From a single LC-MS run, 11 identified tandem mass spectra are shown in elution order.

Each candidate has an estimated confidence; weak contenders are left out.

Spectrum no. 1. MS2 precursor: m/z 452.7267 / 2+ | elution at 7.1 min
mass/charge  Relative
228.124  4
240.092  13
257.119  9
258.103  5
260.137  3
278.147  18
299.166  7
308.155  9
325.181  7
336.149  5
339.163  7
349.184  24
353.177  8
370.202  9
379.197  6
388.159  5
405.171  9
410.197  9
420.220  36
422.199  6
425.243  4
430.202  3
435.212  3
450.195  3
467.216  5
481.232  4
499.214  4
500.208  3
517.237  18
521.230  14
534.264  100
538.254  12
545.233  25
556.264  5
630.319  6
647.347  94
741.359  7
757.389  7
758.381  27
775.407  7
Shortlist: {"EQINAAMK": "99%"}
Share of listed intensity explained: 75% | Order taken from the database: M7-K8
Fragment assignments: y2 at 278.147 | y3 at 349.184 | y4 at 420.220 | y5 at 534.264 | y6 at 647.347 | y7 at 775.407 | b2 at 258.103 | b5 at 556.264 | y2-H2O at 260.137 | y5-NH3 at 517.237 | y6-NH3 at 630.319 | y7-NH3 at 758.381 | b2-H2O at 240.092 | b3-H2O at 353.177 | b4-H2O at 467.216 | b5-H2O at 538.254 | internal-NAA at 257.119 | internal-INA at 299.166 | internal-INAA at 370.202 | internal-NAAM at 388.159

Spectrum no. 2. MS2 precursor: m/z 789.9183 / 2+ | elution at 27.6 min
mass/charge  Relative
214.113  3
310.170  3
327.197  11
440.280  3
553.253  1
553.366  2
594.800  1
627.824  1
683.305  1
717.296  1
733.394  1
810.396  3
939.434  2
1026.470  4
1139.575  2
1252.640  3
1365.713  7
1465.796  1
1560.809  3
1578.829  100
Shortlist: {"NVLILSEKEENYK": "99%"}
Share of listed intensity explained: 91% | Order taken from the database: N1-V2, K8-E9, E10-N11, Y12-K13
Fragment assignments: y2 at 310.170 | y4 at 553.253 | y6 at 810.396 | y7 at 939.434 | y8 at 1026.470 | y9 at 1139.575 | y10 at 1252.640 | y11 at 1365.713 | b3 at 327.197 | b4 at 440.280 | b5 at 553.366 | precursor at 1578.829

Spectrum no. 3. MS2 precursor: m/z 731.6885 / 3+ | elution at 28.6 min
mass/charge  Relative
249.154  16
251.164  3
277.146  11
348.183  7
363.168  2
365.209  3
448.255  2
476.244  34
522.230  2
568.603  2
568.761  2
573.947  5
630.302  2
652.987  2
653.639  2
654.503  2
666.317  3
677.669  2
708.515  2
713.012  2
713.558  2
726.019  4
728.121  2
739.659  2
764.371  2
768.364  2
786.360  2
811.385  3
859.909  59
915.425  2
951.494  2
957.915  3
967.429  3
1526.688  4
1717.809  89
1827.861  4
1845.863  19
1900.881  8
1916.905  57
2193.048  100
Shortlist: {"YIAQPGGSVRDDAVIETC(+57.02)NK": "90%"}
Share of listed intensity explained: 66% | Order taken from the database: Y1-I2, P5-D12, A13-E16, T17-K20
Fragment assignments: y4 at 522.230 | y16 at 1717.809 | y17 at 1845.863 | y18 at 1916.905 | b4 at 476.244 | b12^2 at 630.302 | y17-H2O at 1827.861 | a4 at 448.255 | precursor-NH3^3 at 726.019 | precursor at 2193.048

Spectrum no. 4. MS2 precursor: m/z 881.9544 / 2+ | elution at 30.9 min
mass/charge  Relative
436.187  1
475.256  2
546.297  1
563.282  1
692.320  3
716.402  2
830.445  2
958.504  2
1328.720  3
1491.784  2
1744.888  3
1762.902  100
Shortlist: {"AAEYKELQNGIASAAAR": "90%"}
Share of listed intensity explained: 97% | Order taken from the database: A1-E3, G10-I11, S13-R17
Fragment assignments: y5 at 475.256 | y6 at 546.297 | y8 at 716.402 | y9 at 830.445 | y10 at 958.504 | y13 at 1328.720 | y14 at 1491.784 | b5 at 563.282 | b6 at 692.320 | precursor at 1762.902

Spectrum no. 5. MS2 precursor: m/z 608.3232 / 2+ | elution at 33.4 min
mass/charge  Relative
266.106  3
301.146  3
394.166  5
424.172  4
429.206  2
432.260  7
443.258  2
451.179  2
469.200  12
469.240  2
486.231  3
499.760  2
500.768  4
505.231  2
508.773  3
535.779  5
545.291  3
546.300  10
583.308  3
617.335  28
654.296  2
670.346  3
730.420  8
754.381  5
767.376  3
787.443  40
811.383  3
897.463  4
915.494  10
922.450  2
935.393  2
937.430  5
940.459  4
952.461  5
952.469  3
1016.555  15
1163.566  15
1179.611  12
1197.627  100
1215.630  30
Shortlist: {"QATQGLANWVK": "99%"}
Share of listed intensity explained: 42% | Order taken from the database: Q1-A2, W9-K11
Fragment assignments: y3 at 432.260 | y4 at 546.300 | y5 at 617.335 | y6 at 730.420 | y7 at 787.443 | y8 at 915.494 | y9 at 1016.555 | y9^2 at 508.773 | b3 at 301.146 | b4 at 429.206 | b5 at 486.231 | b7 at 670.346 | y10-NH3^2 at 535.779 | b5-NH3 at 469.200 | b8-NH3 at 767.376 | b9-H2O at 952.461

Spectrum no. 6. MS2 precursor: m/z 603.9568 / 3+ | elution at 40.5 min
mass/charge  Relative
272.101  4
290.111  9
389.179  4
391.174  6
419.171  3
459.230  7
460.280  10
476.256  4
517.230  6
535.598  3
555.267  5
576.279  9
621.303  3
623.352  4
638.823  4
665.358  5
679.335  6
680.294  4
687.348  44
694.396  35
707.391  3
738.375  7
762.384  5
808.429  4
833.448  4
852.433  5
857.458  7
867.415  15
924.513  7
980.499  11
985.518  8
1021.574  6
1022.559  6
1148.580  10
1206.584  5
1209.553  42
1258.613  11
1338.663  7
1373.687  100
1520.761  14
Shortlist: {"MGTFPQYQYPHTLAR": "99%"}
Share of listed intensity explained: 50% | Order taken from the database: M1-T3, P10-R15
Fragment assignments: y6 at 694.396 | y7 at 857.458 | y8 at 985.518 | y9 at 1148.580 | y10^2 at 638.823 | y11 at 1373.687 | y11^2 at 687.348 | y12 at 1520.761 | b4-H2O at 419.171 | internal-PQY at 389.179

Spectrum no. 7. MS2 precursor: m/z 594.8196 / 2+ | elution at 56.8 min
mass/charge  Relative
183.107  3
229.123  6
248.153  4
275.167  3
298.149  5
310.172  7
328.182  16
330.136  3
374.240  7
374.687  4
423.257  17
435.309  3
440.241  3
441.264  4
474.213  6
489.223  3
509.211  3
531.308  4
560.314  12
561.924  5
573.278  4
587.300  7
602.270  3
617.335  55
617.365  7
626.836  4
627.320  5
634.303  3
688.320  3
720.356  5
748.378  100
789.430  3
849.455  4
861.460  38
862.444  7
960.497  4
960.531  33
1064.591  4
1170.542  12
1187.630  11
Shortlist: {"EVVLMGWVQK": "99%"}
Share of listed intensity explained: 70% | Order taken from the database: E1-V2, Q9-K10
Fragment assignments: y2 at 275.167 | y3 at 374.240 | y4 at 560.314 | y5 at 617.335 | y6 at 748.378 | y6^2 at 374.687 | y7 at 861.460 | y8 at 960.531 | b3 at 328.182 | b4 at 441.264 | b3-H2O at 310.172 | b4-H2O at 423.257 | internal-MGWV at 474.213

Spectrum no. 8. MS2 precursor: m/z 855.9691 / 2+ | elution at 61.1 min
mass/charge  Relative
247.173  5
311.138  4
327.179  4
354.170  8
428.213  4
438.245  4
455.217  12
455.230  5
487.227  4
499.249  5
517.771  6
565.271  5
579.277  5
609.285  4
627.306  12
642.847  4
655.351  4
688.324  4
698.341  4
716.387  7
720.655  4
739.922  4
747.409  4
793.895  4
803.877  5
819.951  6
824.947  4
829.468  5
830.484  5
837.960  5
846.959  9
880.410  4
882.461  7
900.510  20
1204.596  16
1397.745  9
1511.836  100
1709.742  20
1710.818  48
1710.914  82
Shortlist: {"AGAPGTTAALALLNDQVK": "90%"}
Share of listed intensity explained: 42% | Order taken from the database: A1-A3, P4-T6, T7-A8, L13-K18
Fragment assignments: y6 at 716.387 | y7 at 829.468 | y8 at 900.510 | y15 at 1511.836 | b6 at 455.217 | b8 at 627.306 | b9 at 698.341 | b11 at 882.461 | y14-NH3 at 1397.745 | y15-H2O^2 at 747.409 | precursor-H2O^2 at 846.959 | internal-PGTTA at 428.213 | internal-PGTTAA at 499.249

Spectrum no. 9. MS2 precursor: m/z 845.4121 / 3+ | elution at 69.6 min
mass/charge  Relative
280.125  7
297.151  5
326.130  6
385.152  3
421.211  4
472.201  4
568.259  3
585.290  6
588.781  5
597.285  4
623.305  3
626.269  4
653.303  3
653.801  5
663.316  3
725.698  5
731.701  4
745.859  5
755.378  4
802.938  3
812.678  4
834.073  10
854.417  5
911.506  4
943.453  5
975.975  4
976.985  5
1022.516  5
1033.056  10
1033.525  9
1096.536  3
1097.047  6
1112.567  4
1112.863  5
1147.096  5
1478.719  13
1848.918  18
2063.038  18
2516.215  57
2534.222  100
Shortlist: {"QDVELTAADLHELADQFKAEYK": "90%"}
Share of listed intensity explained: 54% | Order taken from the database: Q1-V3, A7-D9, E12-K22
Fragment assignments: y12 at 1478.719 | y16 at 1848.918 | y18 at 2063.038 | y19^2 at 1096.536 | b4 at 472.201 | b5 at 585.290 | b9 at 943.453 | b11^2 at 597.285 | y3-H2O at 421.211 | b3-NH3 at 326.130 | b5-NH3 at 568.259 | b11-NH3^2 at 588.781 | b12-NH3^2 at 653.303 | precursor at 2534.222 | b12-NH3^2 M+1 at 653.801 | y19^2 M+1 at 1097.047

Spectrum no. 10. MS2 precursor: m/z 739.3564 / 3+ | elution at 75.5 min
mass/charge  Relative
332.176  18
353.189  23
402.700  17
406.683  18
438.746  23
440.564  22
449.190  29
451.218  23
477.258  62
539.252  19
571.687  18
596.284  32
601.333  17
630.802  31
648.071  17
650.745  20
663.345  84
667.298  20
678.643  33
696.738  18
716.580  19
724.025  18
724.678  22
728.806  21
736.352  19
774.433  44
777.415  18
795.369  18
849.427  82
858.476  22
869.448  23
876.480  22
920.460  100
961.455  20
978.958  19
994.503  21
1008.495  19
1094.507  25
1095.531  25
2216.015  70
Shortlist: {"LLVVDYATC(+57.02)SSSAWWGSSVK": "90%"}
Share of listed intensity explained: 37% | Order taken from the database: L1-A7, T8-S10, G16-K20
Fragment assignments: y5 at 477.258 | y6 at 663.345 | y6^2 at 332.176 | y7 at 849.427 | y8 at 920.460 | y10 at 1094.507 | b7 at 774.433 | y10-NH3^2 at 539.252

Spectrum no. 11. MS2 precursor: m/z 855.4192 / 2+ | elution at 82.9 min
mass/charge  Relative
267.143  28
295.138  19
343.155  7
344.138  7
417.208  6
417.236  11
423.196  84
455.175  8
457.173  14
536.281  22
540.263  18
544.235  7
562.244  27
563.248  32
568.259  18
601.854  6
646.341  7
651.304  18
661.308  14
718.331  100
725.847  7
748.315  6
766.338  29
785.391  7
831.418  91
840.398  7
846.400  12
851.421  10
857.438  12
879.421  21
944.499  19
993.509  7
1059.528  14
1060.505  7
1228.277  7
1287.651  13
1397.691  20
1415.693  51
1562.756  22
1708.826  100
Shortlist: {"FFQLDDILGVEEER": "99%"}
Share of listed intensity explained: 69% | Order taken from the database: E11-R14
Fragment assignments: y4 at 562.244 | y5 at 661.308 | y6 at 718.331 | y7 at 831.418 | y8 at 944.499 | y9 at 1059.528 | y11 at 1287.651 | y12 at 1415.693 | y13 at 1562.756 | b2 at 295.138 | b3 at 423.196 | b4 at 536.281 | b5 at 651.304 | b6 at 766.338 | b7 at 879.421 | y4-H2O at 544.235 | y12-H2O at 1397.691 | b6-H2O at 748.315 | a2 at 267.143 | a7 at 851.421 | precursor-H2O^2 at 846.400

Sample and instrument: Digestion protease: trypsin.